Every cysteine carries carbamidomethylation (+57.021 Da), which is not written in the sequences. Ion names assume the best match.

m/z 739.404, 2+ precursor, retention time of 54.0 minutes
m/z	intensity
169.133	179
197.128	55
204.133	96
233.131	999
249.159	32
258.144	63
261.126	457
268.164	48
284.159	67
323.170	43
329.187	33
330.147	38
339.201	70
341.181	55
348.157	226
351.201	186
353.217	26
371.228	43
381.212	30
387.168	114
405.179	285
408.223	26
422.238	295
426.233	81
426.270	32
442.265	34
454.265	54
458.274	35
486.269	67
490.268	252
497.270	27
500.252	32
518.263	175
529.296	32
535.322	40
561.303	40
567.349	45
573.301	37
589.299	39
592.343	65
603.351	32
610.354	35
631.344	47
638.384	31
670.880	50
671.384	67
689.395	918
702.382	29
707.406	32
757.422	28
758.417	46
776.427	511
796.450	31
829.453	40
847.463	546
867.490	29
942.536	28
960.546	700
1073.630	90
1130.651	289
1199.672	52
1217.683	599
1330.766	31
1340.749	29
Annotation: 197.13 [b2-CH4SO] | 204.13 [y2] | 233.13 [a2] | 258.14 [int(ISG)] | 261.13 [b2] | 268.16 [int(PGI)] | 284.16 [b3-CH4SO] | 330.15 [b3-H2O] | 339.20 [int(PGIA)] | 341.18 [b4-CH4SO] | 348.16 [b3] | 351.20 [y3] | 371.23 [int(ISGI)] | 387.17 [b4-H2O] | 405.18 [b4] | 422.24 [y4] | 454.27 [b5-CH4SO] | 486.27 [int(PGIAF)] | 490.27 [a5] | 500.25 [b5-H2O] | 518.26 [b5] | 535.32 [y5] | 567.35 [b6-CH4SO] | 592.34 [y6] | 603.35 [a6] | 631.34 [b6] | 638.38 [b7-CH4SO] | 689.40 [y7] | 702.38 [b7] | 707.41 [p-CH4SO++] | 758.42 [y8-H2O] | 776.43 [y8] | 829.45 [y9-H2O] | 847.46 [y9] | 942.54 [y10-H2O] | 960.55 [y10] | 1073.63 [y11] | 1130.65 [y12] | 1199.67 [y13-H2O] | 1217.68 [y13] | 1330.77 [y14]
Interpretation: M(ox)ISGILASPGIAFGK, 0.99
Chemical formula: C67H112N16O19S
Calculated mass: 1476.8010 Da
Backbone bonds with an ion: 13 of 14
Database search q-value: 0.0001
Precursor neutral mass: 1476.793 Da

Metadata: The proteins underwent trypsin digestion. Which instrument and fragmentation? Orbitrap Fusion Lumos and HCD.